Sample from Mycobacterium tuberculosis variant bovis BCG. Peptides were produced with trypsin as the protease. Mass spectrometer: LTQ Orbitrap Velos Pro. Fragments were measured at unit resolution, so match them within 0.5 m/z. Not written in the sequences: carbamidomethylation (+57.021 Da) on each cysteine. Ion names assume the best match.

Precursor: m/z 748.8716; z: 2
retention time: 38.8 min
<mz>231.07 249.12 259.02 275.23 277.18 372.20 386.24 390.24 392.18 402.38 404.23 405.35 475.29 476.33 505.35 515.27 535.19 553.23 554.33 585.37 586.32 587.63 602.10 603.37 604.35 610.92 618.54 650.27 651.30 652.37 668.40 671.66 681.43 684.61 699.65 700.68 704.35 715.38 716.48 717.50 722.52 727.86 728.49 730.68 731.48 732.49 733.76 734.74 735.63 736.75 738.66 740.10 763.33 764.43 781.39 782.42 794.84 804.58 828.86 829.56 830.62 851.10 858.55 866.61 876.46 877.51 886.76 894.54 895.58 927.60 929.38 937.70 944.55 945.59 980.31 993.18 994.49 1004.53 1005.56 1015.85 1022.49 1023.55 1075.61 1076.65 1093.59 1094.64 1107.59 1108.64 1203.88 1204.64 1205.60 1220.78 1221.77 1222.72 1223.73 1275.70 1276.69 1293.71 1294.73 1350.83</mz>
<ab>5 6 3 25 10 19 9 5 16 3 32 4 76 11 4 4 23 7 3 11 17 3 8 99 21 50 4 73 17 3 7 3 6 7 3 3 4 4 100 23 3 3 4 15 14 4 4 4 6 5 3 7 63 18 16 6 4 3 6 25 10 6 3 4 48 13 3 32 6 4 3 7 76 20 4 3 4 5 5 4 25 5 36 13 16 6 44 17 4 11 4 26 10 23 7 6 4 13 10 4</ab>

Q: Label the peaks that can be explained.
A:
ion	m/z
a2	249.12
y3	275.23
b2	277.18
b3-18	372.20
y4-18	386.24
b3	390.24
y4	404.23
y4 isotope	405.35
y5	475.29
y5 isotope	476.33
b4-18	535.19
b4	553.23
y6-18	585.37
y6-17	586.32
y6	603.37
y6 isotope	604.35
y11^2	610.92
b5-18	650.27
b5-18 isotope	651.30
b5	668.40
y7	716.48
y7 isotope	717.50
b6-18	763.33
b6-18 isotope	764.43
b6	781.39
b6 isotope	782.42
y8	829.56
y8 isotope	830.62
b7-18	876.46
b7-18 isotope	877.51
b7	894.54
b7 isotope	895.58
y9-17	927.60
y9	944.55
y9 isotope	945.59
b8-18	1004.53
b8	1022.49
b8 isotope	1023.55
b9-18	1075.61
b9-18 isotope	1076.65
b9	1093.59
b9 isotope	1094.64
y10	1107.59
y10 isotope	1108.64
b10-18	1204.64
y11	1220.78
y11 isotope	1221.77
b10	1222.72
b10 isotope	1223.73
b11-18	1275.70
b11	1293.71
b11 isotope	1294.73

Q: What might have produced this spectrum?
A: EFLM[Dioxidation]DLLQAEAGK (90%)

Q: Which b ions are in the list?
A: b2, b3, b4, b5, b6, b7, b8, b9, b10 and b11.

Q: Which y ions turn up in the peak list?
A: y3, y4, y5, y6, y7, y8, y9, y10 and y11.